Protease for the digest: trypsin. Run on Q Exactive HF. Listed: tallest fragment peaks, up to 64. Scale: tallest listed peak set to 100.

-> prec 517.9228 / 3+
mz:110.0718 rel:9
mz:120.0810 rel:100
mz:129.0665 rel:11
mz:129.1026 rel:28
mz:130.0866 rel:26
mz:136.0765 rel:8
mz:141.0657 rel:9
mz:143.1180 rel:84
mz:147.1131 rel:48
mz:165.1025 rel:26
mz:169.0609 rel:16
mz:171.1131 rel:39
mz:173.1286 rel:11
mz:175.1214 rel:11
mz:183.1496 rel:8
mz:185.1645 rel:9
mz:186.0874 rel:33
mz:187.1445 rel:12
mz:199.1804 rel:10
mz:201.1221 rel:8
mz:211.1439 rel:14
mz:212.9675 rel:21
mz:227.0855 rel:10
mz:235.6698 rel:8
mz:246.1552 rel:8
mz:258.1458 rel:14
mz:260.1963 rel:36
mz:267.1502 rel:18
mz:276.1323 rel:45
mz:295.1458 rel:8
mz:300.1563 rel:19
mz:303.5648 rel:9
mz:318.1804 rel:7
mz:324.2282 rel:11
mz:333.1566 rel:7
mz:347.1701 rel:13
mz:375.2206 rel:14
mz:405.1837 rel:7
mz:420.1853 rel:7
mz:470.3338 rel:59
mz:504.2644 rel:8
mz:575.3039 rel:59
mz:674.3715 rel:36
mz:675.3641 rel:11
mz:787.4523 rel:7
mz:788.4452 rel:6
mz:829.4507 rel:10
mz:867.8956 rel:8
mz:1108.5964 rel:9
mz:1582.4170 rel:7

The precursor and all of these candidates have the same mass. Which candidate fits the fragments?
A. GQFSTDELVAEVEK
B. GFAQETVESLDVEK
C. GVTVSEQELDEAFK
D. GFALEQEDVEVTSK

A, i.e. GQFSTDELVAEVEK. In terms of matched b and y ions, the counts are 9 for A, 3 for B, 2 for C and 2 for D.

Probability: 99%
Peak assignments: 120.0810 imm F, 575.3039 y5+, 147.1131 y1+, 674.3715 y6+, 186.0874 b2+, 129.1026 y1-H2O+, 130.0866 y1-NH3+, 300.1563 VAE internal, 169.0609 b2-NH3+, 375.2206 y3+, 258.1458 y2-H2O+, 504.2644 y4+, 420.1853 b4+, 333.1566 b3+, 787.4523 y7+